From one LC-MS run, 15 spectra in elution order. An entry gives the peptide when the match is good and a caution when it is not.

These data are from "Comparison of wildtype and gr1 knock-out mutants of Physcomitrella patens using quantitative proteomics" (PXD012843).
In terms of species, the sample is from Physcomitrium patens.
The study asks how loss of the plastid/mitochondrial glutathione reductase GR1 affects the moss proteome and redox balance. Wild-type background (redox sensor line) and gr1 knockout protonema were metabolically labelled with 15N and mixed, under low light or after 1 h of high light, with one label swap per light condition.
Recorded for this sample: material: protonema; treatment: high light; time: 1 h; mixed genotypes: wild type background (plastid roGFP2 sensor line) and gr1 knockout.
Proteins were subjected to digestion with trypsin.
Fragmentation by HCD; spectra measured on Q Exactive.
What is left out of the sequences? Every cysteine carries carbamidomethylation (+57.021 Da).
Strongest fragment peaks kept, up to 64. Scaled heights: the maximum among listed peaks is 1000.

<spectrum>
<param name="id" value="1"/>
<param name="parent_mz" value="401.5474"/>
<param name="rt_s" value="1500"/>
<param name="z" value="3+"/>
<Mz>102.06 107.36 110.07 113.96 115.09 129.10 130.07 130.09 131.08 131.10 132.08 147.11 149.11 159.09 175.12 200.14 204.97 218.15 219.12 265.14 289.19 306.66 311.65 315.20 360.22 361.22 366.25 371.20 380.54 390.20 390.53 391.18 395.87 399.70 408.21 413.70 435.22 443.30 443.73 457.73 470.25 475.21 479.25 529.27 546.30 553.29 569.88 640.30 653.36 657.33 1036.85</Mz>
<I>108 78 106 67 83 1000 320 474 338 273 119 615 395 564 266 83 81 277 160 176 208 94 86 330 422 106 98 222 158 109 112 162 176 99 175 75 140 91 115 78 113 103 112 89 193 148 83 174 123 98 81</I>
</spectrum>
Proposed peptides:
1) KRDEQWAAAK	99%
Calculated monoisotopic mass: 1201.6204 Da
Order taken from the database: K1-E4
Ion assignments: 102.06 -> immonium E, 129.10 -> y1-H2O, 130.09 -> y1-NH3, 147.11 -> y1, 159.09 -> immonium W, 200.14 -> y2-H2O, 218.15 -> y2, 265.14 -> b4++, 289.19 -> y3, 360.22 -> y4, 395.87 -> prec-NH3+++, 413.70 -> b6-NH3++, 457.73 -> b7++, 529.27 -> b4, 546.30 -> y5, 640.30 -> b5-NH3, 657.33 -> b5

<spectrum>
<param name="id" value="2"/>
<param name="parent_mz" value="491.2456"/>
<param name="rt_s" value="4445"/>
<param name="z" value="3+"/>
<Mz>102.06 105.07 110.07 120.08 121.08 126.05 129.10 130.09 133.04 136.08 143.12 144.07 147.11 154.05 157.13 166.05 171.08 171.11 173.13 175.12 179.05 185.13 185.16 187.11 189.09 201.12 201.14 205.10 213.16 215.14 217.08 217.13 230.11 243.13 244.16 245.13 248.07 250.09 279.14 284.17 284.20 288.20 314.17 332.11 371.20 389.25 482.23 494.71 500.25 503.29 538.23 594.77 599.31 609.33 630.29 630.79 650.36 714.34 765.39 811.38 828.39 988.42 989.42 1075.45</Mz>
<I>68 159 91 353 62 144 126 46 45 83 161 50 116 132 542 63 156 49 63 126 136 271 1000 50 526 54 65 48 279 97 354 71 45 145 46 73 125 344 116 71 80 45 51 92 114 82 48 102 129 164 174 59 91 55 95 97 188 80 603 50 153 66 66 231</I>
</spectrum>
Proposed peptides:
1) VIALSCNDVESHK	99%
Calculated monoisotopic mass: 1470.7137 Da
Order taken from the database: V1-I2
Ion assignments: 102.06 -> immonium E, 110.07 -> immonium H, 129.10 -> y1-H2O, 130.09 -> y1-NH3, 133.04 -> immonium C(cam), 147.11 -> y1, 185.16 -> a2, 213.16 -> b2, 284.17 -> y2, 284.20 -> b3, 371.20 -> y3, 482.23 -> y4-H2O, 494.71 -> y8++, 500.25 -> y4, 538.23 -> y9++, 594.77 -> y10++, 599.31 -> y5, 630.29 -> y11++, 630.79 -> y11++ M+1, 714.34 -> y6, 828.39 -> y7, 988.42 -> y8, 1075.45 -> y9
Looks chimeric with: SEDFNTLR/2 at m/z 491.24, with 175.12 -> y1, 217.08 -> b2, 288.20 -> y2, 332.11 -> b3, 389.25 -> y3, 503.29 -> y4, 650.36 -> y5, 765.39 -> y6

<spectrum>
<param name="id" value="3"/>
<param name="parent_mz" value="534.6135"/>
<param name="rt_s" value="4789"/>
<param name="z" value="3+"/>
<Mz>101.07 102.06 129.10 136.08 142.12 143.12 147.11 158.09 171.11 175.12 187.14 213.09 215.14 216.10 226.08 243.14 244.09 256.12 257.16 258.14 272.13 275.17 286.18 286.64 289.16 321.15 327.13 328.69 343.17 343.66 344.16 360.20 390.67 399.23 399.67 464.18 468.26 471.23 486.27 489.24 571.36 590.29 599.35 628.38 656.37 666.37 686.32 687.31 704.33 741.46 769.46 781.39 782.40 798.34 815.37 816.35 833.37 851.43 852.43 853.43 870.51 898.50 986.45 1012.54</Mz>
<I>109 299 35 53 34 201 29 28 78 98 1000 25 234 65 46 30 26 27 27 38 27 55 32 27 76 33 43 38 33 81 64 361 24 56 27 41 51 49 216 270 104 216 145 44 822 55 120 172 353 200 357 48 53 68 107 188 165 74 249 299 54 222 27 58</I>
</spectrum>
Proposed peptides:
1) RLESIGLENTEANR	99%
Calculated monoisotopic mass: 1600.8169 Da
Order taken from the database: R1-E3
Ion assignments: 102.06 -> immonium E, 143.12 -> int(IG-CO), 158.09 -> y1-NH3, 171.11 -> int(IG), 175.12 -> y1, 216.10 -> int(NT), 226.08 -> int(EN-H2O), 244.09 -> int(EN), 258.14 -> int(SIG), 272.13 -> y2-NH3, 286.64 -> y5-H2O++, 289.16 -> y2, 328.69 -> b6++, 343.17 -> y3-NH3, 343.66 -> y6-H2O++, 344.16 -> y6-NH3++, 360.20 -> y3, 399.23 -> b3, 468.26 -> b4-H2O, 471.23 -> y4-H2O, 486.27 -> b4, 489.24 -> y4, 571.36 -> a5, 590.29 -> y5, 599.35 -> b5, 628.38 -> a6, 656.37 -> b6, 686.32 -> y6-H2O, 687.31 -> y6-NH3, 704.33 -> y6, 741.46 -> a7, 769.46 -> b7, 815.37 -> y7-H2O, 816.35 -> y7-NH3, 833.37 -> y7, 870.51 -> a8, 898.50 -> b8, 986.45 -> y9-NH3, 1012.54 -> b9

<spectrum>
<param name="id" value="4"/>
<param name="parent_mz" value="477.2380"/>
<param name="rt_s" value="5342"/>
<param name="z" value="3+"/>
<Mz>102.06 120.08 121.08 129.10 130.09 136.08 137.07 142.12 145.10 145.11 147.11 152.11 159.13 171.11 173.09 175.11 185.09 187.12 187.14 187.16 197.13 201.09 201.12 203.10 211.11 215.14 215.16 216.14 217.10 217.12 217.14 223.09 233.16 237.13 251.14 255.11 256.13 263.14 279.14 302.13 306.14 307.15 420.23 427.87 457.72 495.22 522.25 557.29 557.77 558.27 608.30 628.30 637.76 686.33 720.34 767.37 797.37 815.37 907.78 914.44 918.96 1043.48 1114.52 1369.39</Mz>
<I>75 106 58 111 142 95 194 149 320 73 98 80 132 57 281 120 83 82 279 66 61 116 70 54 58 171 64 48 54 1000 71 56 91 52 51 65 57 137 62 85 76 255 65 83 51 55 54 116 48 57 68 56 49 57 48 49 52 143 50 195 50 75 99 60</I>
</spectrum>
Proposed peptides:
1) ITTAEVEEHICK	99%
Calculated monoisotopic mass: 1428.6919 Da
Order taken from the database: I1-T2
Ion assignments: 102.06 -> immonium E, 129.10 -> y1-H2O, 130.09 -> y1-NH3, 147.11 -> y1, 187.14 -> a2, 197.13 -> b2-H2O, 215.14 -> b2, 302.13 -> int(TAE), 307.15 -> y2, 420.23 -> y3, 457.72 -> y7++, 495.22 -> int(VEEH), 522.25 -> y8++, 557.29 -> y4, 557.77 -> y9++, 558.27 -> y9++ M+1, 686.33 -> y5, 797.37 -> y6-H2O, 815.37 -> y6, 914.44 -> y7, 1043.48 -> y8, 1114.52 -> y9

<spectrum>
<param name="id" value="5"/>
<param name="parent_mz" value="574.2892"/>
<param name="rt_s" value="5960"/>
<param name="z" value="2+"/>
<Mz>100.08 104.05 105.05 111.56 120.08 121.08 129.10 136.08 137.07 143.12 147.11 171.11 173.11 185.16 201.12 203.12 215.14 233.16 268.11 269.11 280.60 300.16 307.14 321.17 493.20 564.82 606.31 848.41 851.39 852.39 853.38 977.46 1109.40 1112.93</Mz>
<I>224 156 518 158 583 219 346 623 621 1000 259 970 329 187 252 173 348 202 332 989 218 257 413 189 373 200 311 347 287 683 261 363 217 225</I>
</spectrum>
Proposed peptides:
1) AVEELLADCK	99%
Calculated monoisotopic mass: 1146.5591 Da
Order taken from the database: A1-V2, E4-L6, A7-D8
Ion assignments: 129.10 -> y1-H2O, 143.12 -> a2, 147.11 -> y1, 171.11 -> b2, 300.16 -> b3, 307.14 -> y2, 493.20 -> y4, 848.41 -> y7, 977.46 -> y8

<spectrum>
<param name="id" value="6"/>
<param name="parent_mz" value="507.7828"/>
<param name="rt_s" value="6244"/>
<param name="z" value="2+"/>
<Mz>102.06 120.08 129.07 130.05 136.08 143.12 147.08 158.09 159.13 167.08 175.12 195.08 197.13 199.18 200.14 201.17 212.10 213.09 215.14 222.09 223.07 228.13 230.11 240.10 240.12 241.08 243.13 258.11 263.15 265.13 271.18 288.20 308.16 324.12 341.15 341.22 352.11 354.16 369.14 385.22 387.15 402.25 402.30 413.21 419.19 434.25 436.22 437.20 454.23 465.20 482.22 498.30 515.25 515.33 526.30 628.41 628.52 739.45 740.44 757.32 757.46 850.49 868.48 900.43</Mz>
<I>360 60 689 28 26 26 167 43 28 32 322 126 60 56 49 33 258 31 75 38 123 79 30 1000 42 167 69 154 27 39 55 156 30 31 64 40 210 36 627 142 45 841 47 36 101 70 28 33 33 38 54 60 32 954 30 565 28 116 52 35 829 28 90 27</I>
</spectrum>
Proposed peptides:
1) EQELINLR	99%
Calculated monoisotopic mass: 1013.5506 Da
Order taken from the database: E1-Q2
Ion assignments: 102.06 -> a1, 158.09 -> y1-NH3, 175.12 -> y1, 200.14 -> int(IN-CO), 215.14 -> int(EL-CO), 228.13 -> int(IN), 230.11 -> a2, 240.10 -> b2-H2O, 241.08 -> b2-NH3, 243.13 -> int(EL), 258.11 -> b2, 271.18 -> y2-NH3, 288.20 -> y2, 341.22 -> int(LIN), 369.14 -> b3-H2O, 385.22 -> y3-NH3, 387.15 -> b3, 402.25 -> y3, 434.25 -> y7-H2O++, 482.22 -> b4-H2O, 498.30 -> y4-NH3, 515.33 -> y4, 628.41 -> y5, 739.45 -> y6-H2O, 757.46 -> y6, 868.48 -> y7-NH3

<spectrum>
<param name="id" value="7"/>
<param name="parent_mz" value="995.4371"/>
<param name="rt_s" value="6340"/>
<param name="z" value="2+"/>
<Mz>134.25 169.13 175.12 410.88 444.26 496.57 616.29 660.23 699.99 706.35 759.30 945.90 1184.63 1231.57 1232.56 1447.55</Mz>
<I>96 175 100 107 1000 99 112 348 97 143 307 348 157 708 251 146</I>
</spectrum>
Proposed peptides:
1) VPEGCTDPNAENFDPTAR	90%
Calculated monoisotopic mass: 1988.8534 Da
Order taken from the database: P2-D7, P8-N12, F13-D14, P15-A17
Ion assignments: 169.13 -> a2, 175.12 -> y1, 444.26 -> y4, 616.29 -> y11++, 660.23 -> int(PEGCTD), 706.35 -> y6, 759.30 -> b7, 945.90 -> y17++, 1231.57 -> y11

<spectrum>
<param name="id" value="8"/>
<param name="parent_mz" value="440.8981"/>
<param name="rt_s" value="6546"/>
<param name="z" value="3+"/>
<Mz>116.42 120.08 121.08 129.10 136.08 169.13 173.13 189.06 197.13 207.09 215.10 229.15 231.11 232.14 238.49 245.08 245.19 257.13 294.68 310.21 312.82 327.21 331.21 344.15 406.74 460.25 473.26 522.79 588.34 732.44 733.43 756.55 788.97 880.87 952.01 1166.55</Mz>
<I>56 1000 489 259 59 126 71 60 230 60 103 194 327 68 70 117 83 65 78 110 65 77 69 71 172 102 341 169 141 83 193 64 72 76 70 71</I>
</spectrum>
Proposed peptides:
1) EFVDEIKEVGR	99%
Calculated monoisotopic mass: 1319.6721 Da
Order taken from the database: E1-F2, D4-I6, G10-R11
Ion assignments: 120.08 -> immonium F, 232.14 -> y2, 294.68 -> y5++, 331.21 -> y3, 344.15 -> int(VDE), 406.74 -> y7-H2O++, 460.25 -> y4, 473.26 -> y8++, 522.79 -> y9++, 588.34 -> y5

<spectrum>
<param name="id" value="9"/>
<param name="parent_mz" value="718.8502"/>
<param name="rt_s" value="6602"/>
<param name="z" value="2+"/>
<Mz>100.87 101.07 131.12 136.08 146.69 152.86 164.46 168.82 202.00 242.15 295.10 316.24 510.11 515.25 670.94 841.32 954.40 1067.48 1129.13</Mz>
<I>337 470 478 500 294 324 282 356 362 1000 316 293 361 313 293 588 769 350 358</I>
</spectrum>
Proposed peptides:
1) LQQIIDDADDYK	90%
Calculated monoisotopic mass: 1435.6831 Da
Order taken from the database: L1-Q2, D6-K12
Ion assignments: 101.07 -> immonium Q, 136.08 -> immonium Y, 242.15 -> b2, 841.32 -> y7, 954.40 -> y8, 1067.48 -> y9

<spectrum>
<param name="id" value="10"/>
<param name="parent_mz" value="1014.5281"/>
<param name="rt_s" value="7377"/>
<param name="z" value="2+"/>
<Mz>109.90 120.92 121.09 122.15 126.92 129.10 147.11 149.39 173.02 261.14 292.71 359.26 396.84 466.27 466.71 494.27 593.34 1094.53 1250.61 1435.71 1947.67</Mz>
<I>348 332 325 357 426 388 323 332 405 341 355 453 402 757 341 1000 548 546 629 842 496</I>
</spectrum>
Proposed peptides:
1) LAATHVNAGVTDDQFEIVK	90%
Calculated monoisotopic mass: 2027.0324 Da
Order taken from the database: L1-H5, N7-A8, G9-V10, T11-E16, I17-V18
Ion assignments: 129.10 -> y1-H2O, 147.11 -> y1, 359.26 -> y3, 466.27 -> a5, 494.27 -> b5, 593.34 -> b6, 1094.53 -> y9, 1250.61 -> y11, 1435.71 -> y13

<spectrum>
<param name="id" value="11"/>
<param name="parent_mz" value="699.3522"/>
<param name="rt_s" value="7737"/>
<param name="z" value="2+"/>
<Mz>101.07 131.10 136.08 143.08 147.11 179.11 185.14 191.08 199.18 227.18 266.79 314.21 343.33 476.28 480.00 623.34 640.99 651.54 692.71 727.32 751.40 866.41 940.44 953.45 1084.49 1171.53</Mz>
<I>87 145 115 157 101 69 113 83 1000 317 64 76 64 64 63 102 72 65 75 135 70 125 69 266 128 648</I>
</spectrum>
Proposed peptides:
1) LISMSDQFETVK	99%
Calculated monoisotopic mass: 1396.6908 Da
Order taken from the database: E9-V11
Ion assignments: 101.07 -> immonium Q, 147.11 -> y1, 199.18 -> a2, 227.18 -> b2, 314.21 -> b3, 476.28 -> y4, 623.34 -> y5, 751.40 -> y6, 866.41 -> y7, 953.45 -> y8, 1084.49 -> y9, 1171.53 -> y10

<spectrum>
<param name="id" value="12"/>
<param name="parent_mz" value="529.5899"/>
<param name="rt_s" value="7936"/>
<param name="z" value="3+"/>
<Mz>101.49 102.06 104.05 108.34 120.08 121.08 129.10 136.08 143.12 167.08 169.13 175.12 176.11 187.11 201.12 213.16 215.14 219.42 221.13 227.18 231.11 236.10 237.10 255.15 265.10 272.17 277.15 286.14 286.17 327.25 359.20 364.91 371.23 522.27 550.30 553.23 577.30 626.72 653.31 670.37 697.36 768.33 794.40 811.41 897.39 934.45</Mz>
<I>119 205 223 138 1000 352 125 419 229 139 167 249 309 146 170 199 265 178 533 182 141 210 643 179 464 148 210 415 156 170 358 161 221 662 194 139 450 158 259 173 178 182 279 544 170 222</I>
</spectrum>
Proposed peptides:
1) KGYDIIEDMYSPR	99%
Calculated monoisotopic mass: 1585.7446 Da
Order taken from the database: K1-I5
Ion assignments: 102.06 -> immonium E, 104.05 -> immonium M, 136.08 -> immonium Y, 175.12 -> y1, 255.15 -> y2-NH3, 272.17 -> y2, 359.20 -> y3, 522.27 -> y4, 577.30 -> b5, 653.31 -> y5, 768.33 -> y6, 897.39 -> y7, 934.45 -> b8

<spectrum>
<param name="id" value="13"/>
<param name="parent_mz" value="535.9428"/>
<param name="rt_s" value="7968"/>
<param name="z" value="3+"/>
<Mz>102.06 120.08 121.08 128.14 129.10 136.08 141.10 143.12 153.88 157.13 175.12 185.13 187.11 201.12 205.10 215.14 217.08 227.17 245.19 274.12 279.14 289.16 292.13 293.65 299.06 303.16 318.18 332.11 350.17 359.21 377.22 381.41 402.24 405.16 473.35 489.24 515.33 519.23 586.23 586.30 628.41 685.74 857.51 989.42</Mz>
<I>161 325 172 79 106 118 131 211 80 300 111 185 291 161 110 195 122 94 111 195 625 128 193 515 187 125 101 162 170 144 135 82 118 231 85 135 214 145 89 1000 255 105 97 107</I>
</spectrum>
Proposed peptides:
1) AILSEYTEIPAENR	90%
Calculated monoisotopic mass: 1604.8046 Da
Order taken from the database: A1-I2, L3-I9, A11-E12
Ion assignments: 102.06 -> immonium E, 136.08 -> immonium Y, 157.13 -> a2, 175.12 -> y1, 185.13 -> b2, 289.16 -> y2, 293.65 -> y5++, 489.24 -> y4, 586.30 -> y5

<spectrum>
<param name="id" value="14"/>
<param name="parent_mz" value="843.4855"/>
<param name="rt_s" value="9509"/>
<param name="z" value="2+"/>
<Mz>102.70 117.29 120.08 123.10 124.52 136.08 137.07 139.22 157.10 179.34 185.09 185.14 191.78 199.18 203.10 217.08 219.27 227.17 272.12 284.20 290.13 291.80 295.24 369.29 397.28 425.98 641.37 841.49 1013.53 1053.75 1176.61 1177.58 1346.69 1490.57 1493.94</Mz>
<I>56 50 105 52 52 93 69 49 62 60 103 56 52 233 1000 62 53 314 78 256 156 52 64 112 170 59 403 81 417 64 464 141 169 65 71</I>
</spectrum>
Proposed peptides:
1) ILIGLYGDTVPIGAQR	90%
Calculated monoisotopic mass: 1684.9512 Da
Order taken from the database: G7-D8, T9-V10, P11-R16
Ion assignments: 136.08 -> immonium Y, 199.18 -> a2, 217.08 -> int(DT), 227.17 -> b2, 284.20 -> int(LIG), 369.29 -> a4, 397.28 -> b4, 641.37 -> y6, 841.49 -> y8, 1013.53 -> y10, 1176.61 -> y11, 1346.69 -> y13

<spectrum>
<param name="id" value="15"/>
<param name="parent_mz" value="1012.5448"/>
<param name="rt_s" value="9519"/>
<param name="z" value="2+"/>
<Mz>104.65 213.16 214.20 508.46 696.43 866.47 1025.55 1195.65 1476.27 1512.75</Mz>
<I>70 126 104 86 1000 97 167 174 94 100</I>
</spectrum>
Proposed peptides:
1) IVAGTAANMGIDVDPPLLEK	60%
Ion assignments: 213.16 -> b2, 696.43 -> y6, 1025.55 -> y9, 1195.65 -> y11